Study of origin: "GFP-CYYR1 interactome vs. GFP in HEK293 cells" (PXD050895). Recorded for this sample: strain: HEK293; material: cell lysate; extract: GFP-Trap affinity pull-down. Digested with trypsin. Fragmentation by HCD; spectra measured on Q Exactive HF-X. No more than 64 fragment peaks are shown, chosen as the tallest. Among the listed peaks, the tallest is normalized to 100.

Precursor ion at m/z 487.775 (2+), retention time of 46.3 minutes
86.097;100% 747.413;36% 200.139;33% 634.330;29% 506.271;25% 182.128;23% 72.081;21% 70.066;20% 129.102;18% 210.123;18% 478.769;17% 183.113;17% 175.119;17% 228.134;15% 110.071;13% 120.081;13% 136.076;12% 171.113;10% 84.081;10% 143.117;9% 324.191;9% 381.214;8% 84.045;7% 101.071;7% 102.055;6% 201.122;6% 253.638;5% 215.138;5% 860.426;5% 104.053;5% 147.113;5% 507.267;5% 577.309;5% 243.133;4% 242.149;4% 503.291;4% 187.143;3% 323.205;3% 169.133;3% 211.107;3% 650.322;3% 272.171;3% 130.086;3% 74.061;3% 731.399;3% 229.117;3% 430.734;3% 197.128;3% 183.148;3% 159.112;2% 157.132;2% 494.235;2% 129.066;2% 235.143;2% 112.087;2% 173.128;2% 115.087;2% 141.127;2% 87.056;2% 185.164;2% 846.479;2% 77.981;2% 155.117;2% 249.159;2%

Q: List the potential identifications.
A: QVLGAPSFR, probability 99%

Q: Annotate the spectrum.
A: y1 (175.119), y4 (506.271), y4++ (253.638), y5 (577.309), y6 (634.330), y7 (747.413), y8 (846.479), b2 (228.134), b2-H2O (210.123), b2-NH3 (211.107), b3-H2O (323.205), b3-NH3 (324.191), b4-NH3 (381.214), a1 (101.071), a2 (200.139), prec-H2O++ (478.769), GA internal (129.066), LG-CO internal (143.117), LG internal (171.113), LGA internal (242.149), immonium P (70.066), immonium V (72.081), immonium Q-NH3 (84.045), immonium L/I (86.097), immonium R-NH3 (112.087), immonium F (120.081)

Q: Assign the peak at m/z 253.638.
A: The signal at m/z 253.638 is annotated y4++: the last 4 residues (PSFR), charge 2+.